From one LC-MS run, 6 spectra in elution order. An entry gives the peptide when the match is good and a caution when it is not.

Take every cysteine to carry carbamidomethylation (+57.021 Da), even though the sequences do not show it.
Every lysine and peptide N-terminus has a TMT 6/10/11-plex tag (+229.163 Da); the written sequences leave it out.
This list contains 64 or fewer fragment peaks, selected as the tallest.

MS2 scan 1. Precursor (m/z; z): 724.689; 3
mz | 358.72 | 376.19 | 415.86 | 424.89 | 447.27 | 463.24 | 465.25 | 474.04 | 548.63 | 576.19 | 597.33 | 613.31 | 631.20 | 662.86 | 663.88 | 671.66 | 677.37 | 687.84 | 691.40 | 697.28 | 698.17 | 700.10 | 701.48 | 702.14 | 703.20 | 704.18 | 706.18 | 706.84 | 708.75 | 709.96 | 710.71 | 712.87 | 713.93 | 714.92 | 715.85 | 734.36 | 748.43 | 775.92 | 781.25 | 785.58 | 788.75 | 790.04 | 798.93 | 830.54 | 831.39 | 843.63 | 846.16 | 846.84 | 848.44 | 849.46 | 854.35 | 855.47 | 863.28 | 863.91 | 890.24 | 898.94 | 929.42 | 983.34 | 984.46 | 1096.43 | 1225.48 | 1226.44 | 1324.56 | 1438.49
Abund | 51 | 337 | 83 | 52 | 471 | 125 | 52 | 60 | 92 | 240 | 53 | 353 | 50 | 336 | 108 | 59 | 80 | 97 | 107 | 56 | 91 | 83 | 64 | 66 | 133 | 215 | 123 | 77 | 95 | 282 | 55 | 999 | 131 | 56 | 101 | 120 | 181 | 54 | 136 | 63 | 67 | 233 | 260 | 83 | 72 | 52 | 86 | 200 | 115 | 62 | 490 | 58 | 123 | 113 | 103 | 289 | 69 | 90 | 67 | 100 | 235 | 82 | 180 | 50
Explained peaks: 376.19 y1 | 447.27 y2 | 576.19 y3 | 677.37 y4 | 734.36 y5 | 848.44 y6 | 424.89 y6^2 | 854.35 b5 | 983.34 b6 | 1096.43 b7 | 548.63 b7^2 | 1225.48 b8 | 613.31 b8^2 | 1324.56 b9 | 662.86 b9^2 | 1438.49 b10 | 748.43 b11^2 | 798.93 b12^2 | 863.28 b13^2 | 929.42 y7-H2O | 465.25 y7-H2O^2 | 790.04 b12-H2O^2 | 849.46 y6+i | 855.47 b5+i | 984.46 b6+i | 1226.44 b8+i
Proposed peptide: M[Oxidation]SGDW[Dioxidation]ELEVNGTEAK, probable
Monoisotopic mass: 2171.0458 Da | Cleavages seen: 10 of 14 | Measured neutral mass: 2171.045 Da

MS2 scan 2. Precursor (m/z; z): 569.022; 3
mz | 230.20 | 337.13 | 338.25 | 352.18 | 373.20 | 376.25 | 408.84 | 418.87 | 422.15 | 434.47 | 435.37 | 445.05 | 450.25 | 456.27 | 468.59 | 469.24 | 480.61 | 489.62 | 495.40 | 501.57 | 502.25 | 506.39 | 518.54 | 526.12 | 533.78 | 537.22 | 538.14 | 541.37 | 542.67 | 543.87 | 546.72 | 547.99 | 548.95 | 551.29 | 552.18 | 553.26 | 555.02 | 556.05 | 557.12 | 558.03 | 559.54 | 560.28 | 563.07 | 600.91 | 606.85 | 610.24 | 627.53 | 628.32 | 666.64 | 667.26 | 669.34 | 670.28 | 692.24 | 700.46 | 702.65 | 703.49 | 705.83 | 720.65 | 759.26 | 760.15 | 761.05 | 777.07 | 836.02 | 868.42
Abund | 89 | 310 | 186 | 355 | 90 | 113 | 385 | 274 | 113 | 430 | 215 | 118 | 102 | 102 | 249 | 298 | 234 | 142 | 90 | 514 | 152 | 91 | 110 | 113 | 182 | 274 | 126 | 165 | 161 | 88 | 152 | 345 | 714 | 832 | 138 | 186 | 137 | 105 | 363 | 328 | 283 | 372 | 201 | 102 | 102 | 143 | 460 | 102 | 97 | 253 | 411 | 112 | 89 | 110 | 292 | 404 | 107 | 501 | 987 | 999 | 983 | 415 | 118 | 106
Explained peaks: 376.25 y1 | 445.05 y6^2 | 501.57 y7^2 | 703.49 b5 | 408.84 b6^2 | 627.53 y3-H2O | 702.65 y4 or y11^2 | 563.07 precursor-H2O^3
Proposed peptide: ATSLTLEGGRLK with an M+1 precursor, possible
Measured neutral mass: 1704.044 Da (M+1 peak)

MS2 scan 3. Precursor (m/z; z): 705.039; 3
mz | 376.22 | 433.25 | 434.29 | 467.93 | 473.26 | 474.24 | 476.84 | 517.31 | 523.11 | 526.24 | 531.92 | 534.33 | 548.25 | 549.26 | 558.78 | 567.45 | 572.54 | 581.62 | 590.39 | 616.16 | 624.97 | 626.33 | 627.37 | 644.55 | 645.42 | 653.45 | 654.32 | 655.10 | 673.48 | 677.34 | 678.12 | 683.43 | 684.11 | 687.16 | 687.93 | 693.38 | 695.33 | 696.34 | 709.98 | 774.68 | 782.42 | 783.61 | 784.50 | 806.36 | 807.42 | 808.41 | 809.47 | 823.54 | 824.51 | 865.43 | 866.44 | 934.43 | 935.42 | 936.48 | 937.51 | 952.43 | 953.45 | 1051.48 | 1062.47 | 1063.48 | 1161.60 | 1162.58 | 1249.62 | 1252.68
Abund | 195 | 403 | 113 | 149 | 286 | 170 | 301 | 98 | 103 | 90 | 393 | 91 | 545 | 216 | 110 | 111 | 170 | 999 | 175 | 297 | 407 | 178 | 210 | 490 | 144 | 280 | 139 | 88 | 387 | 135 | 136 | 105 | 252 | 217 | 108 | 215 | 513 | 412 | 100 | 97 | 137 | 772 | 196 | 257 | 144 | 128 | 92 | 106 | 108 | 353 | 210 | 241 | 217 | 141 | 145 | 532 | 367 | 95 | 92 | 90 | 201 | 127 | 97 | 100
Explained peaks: 376.22 y1 | 433.25 y2 | 548.25 y3 | 695.33 y4 | 808.41 y5 | 865.43 y6 | 952.43 y7 | 476.84 y7^2 | 1051.48 y8 | 526.24 y8^2 | 590.39 y9^2 | 806.36 b5 | 934.43 b6 | 1062.47 b7 | 531.92 b7^2 | 1161.60 b8 | 581.62 b8^2 | 624.97 b9^2 | 653.45 b10^2 | 709.98 b11^2 | 783.61 b12^2 | 677.34 y4-H2O | 644.55 b10-H2O^2 | 517.31 b3 or y8-H2O^2 | 434.29 y2+i | 549.26 y3+i | 807.42 b5+i | 866.44 y6+i | 953.45 y7+i | 1162.58 b8+i
Proposed peptide: ASEW[Trp->Kynurenin]VQQVSGLM[Oxidation]DGK, probable
Monoisotopic mass: 2112.0927 Da | Cleavages seen: 10 of 14 | Measured neutral mass: 2112.095 Da

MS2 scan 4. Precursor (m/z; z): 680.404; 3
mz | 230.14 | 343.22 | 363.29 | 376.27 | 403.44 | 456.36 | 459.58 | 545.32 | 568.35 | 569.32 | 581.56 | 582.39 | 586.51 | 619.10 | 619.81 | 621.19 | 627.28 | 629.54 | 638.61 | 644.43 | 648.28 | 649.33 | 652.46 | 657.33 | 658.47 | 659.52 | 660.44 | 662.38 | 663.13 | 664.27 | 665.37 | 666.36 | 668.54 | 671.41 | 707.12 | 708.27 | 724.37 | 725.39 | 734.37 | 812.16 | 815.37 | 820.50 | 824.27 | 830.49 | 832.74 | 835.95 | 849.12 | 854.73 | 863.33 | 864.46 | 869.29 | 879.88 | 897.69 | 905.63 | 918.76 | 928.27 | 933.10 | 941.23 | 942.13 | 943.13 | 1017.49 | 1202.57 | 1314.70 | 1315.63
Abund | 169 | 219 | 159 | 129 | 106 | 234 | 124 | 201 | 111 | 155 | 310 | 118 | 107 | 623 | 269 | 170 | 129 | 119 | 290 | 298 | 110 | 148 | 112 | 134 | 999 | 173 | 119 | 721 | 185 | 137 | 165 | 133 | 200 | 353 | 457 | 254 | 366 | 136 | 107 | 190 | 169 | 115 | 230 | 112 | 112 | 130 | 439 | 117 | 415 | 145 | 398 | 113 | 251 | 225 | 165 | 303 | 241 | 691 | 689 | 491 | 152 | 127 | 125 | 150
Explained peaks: nothing assigned
Proposed peptide: unidentified
Measured neutral mass: 2038.190 Da

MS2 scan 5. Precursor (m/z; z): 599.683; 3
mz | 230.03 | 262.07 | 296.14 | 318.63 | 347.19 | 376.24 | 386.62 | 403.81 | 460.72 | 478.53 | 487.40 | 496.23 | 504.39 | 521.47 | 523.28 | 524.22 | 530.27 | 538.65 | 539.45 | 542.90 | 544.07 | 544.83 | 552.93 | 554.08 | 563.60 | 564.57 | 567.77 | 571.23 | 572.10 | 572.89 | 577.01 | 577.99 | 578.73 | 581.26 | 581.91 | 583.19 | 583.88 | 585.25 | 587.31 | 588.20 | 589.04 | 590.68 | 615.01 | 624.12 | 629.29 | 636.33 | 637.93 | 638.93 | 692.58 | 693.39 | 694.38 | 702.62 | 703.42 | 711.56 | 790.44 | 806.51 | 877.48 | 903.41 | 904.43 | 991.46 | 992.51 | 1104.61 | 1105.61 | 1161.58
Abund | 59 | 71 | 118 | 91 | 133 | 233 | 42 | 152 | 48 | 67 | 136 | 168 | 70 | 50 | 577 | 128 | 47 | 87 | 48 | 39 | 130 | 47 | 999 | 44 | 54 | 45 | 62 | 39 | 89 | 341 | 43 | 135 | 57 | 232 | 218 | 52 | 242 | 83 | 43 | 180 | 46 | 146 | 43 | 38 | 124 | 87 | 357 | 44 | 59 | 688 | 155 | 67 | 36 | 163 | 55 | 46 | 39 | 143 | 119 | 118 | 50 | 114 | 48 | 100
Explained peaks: 376.24 y1 | 523.28 y2 | 636.33 y3 | 318.63 y3^2 | 693.39 y4 | 347.19 y4^2 | 806.51 y5 | 403.81 y5^2 | 460.72 y6^2 | 504.39 y7^2 | 790.44 b5 | 877.48 b6 | 991.46 b7 | 496.23 b7^2 | 1104.61 b8 | 552.93 b8^2 | 1161.58 b9 | 581.26 b9^2 | 637.93 b10^2 | 711.56 b11^2 | 487.40 b7-H2O^2 | 524.22 y2+i | 694.38 y4+i | 992.51 b7+i | 1105.61 b8+i
Proposed peptide: GW[Trp->Kynurenin]LTVSNIGIM[Oxidation]K, probable
Monoisotopic mass: 1796.0272 Da | Cleavages seen: 7 of 11 | Measured neutral mass: 1796.027 Da

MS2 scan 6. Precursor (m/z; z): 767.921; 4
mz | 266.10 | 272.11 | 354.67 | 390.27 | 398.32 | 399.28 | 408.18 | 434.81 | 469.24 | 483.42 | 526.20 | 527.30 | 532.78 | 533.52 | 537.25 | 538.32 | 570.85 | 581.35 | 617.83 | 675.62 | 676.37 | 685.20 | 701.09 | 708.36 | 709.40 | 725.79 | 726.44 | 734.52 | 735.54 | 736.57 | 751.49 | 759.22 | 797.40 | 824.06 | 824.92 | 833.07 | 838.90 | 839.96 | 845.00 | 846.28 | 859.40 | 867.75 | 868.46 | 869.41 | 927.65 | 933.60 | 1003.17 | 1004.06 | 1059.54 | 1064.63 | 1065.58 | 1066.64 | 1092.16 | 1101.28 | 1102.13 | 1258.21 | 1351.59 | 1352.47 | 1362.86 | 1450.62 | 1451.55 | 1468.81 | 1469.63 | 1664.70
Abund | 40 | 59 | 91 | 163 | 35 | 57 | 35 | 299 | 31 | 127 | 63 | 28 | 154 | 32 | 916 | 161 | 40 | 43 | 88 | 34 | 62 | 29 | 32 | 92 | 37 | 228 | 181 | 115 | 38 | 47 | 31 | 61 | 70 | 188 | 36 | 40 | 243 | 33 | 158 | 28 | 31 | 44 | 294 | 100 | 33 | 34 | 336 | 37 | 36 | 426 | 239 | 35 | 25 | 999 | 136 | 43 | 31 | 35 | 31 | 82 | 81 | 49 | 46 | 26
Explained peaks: 272.11 y2 | 537.25 y5 | 1003.17 y20^2 | 1101.28 y22^2 | 398.32 b2 | 469.24 b3 | 526.20 b4 | 726.44 b6 | 797.40 b7 | 868.46 b8 | 434.81 b8^2 | 483.42 b9^2 | 1064.63 b10 | 532.78 b10^2 | 736.57 b15^2 | 1092.16 y22-H2O^2 | 1362.86 y29-H2O^2 | 708.36 b6-H2O | 527.30 b4+i | 538.32 y5+i | 709.40 b6-H2O+i | 869.41 b8+i | 1065.58 b10+i
Proposed peptide: PAAGLSAAPVPPAAAPLLDFSSDSVPPAPR, probable
Monoisotopic mass: 3067.6545 Da | Cleavages seen: 11 of 29 | Measured neutral mass: 3067.655 Da

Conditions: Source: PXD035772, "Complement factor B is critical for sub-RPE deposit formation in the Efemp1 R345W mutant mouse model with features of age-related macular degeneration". The sample analysed here came from Mus musculus. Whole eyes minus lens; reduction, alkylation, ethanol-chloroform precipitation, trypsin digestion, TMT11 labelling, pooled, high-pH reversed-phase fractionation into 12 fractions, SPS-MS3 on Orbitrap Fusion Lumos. Enzyme used for proteolysis: trypsin. The fragmentation method was CID, and the measurements were made on Orbitrap Fusion Lumos. Fragment masses are of low resolution, good to about 0.5 m/z.